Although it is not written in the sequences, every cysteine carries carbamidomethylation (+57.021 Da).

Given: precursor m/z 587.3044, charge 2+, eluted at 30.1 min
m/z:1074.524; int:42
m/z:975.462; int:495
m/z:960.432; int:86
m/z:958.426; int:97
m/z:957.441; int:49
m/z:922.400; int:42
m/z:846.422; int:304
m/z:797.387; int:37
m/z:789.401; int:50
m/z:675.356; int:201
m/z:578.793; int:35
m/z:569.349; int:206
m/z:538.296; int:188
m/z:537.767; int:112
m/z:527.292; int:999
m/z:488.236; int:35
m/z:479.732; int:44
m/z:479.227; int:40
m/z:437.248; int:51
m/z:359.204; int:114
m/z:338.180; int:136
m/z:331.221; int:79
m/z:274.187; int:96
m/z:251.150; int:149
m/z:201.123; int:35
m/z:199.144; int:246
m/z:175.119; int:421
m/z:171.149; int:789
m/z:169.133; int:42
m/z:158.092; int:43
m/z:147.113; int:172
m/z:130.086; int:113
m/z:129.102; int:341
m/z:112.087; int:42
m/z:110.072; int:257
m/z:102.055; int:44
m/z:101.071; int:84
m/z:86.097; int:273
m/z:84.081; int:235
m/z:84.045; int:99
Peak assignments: 84.045 -> imm(E-H2O), 102.055 -> imm(E), 110.072 -> imm(H), 112.087 -> imm(R-NH3), 158.092 -> y(1)-NH3, 171.149 -> a(2), 175.119 -> y(1), 199.144 -> b(2), 201.123 -> TV internal, 338.180 -> y(2), 437.248 -> y(3), 479.227 -> y(8)-H2O 2+, 479.732 -> y(8)-H2O 2+ iso1, 488.236 -> y(8) 2+, 537.767 -> y(9) 2+, 538.296 -> y(4), 578.793 -> p-NH3 2+, 675.356 -> y(5), 789.401 -> y(6), 846.422 -> y(7), 957.441 -> y(8)-H2O, 958.426 -> y(8)-NH3, 975.462 -> y(8), 1074.524 -> y(9)
Putative IDs:
1. VVEGNHTVYR (prob. 99%)
Modifications: none
Molecular formula: C51H80N16O16
Calculated mass: 1172.5938 Da
Precursor error: +0.4 ppm
Bond coverage: 9 of 9
Neutral mass: 1172.594 Da

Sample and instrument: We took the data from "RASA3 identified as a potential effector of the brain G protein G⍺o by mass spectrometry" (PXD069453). Material from Mus musculus was analysed. The sample: material: whole brain lysate immunoprecipitate; treatment: anti-Gαo IP, GDP; dose: 100 µM nucleotide; extract: gel plug in-gel tryptic digest. Protease used: trypsin. Analysis was carried out on Q Exactive Plus.